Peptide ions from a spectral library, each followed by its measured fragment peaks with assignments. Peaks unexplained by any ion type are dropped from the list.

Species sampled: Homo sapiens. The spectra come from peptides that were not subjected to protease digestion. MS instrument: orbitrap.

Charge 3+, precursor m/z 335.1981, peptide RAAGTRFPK
70.06	40	imm(P)
74.06	8	y1^2+
84.08	23	imm(K-NH3)
112.09	2	imm(R-NH3)
120.08	9	imm(F)
129.10	12	y1-H2O
130.09	3	y1-NH3
147.11	4	y1
159.08	1	int. GT
244.17	3	y2
298.67	4	b6-NH3^2+
299.19	4	b3
356.20	3	b4
415.24	2	y8-H2O^2+
457.25	2	b5
585.36	3	a6
613.35	100	b6
732.43	32	a7
742.41	4	b7-H2O
760.42	53	b7
857.46	7	b8
Chance of being right: 0.90

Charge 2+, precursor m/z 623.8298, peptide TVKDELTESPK
86.10	2	imm(L/I)
129.10	30	y1-H2O
147.11	2	y1
173.13	34	a2
185.09	2	int. SP
201.12	9	b2
226.16	2	y2-H2O
228.17	1	int. VK
244.13	2	int. KD
244.17	11	y2
331.20	7	y3
444.25	3	b4
460.24	2	y4
514.77	3	y9-H2O^2+
561.29	5	y5
674.37	5	y6
900.44	4	y8-H2O
918.44	37	y8
1003.49	2	b9
1028.53	3	y9-H2O
1029.51	12	y9-NH3
1046.54	100	y9
1082.53	1	b10-H2O
Chance of being right: 0.99

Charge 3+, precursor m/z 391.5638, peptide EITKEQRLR
84.04	4	imm(E-H2O)
84.08	3	imm(K-NH3)
86.10	7	imm(L/I)
102.06	3	a1
112.09	1	imm(R-NH3)
175.12	5	y1
215.14	13	a2
225.12	2	b2-H2O
230.15	2	int. TK
288.20	5	y2
326.17	1	b3-H2O
406.74	3	y6-NH3^2+
456.77	3	y7-H2O^2+
457.27	7	y7-NH3^2+
554.35	2	y4-H2O
555.33	1	y4-NH3
572.37	20	y4
583.31	2	b5-H2O
683.40	3	y5-H2O
684.37	4	y5-NH3
701.41	15	y5
829.50	24	y6
912.54	3	y7-H2O
930.55	100	y7
1043.64	7	y8
Chance of being right: 0.99

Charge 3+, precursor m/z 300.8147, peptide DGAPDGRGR
70.07	24	imm(P)
88.04	14	a1
112.09	3	imm(R-NH3)
145.06	7	a2
173.06	24	b2
175.12	2	y1
185.09	3	int. PD-CO
213.09	5	int. PD
214.62	1	y4-NH3^2+
216.10	2	a3
232.14	2	y2
244.09	2	b3
272.14	1	y5-NH3^2+
320.17	1	y6-H2O^2+
428.24	3	y4-NH3
445.26	80	y4
543.26	5	y5-NH3
560.29	14	y5
640.32	15	y6-NH3
657.35	100	y6
728.38	14	y7
785.40	17	y8
Chance of being right: 0.99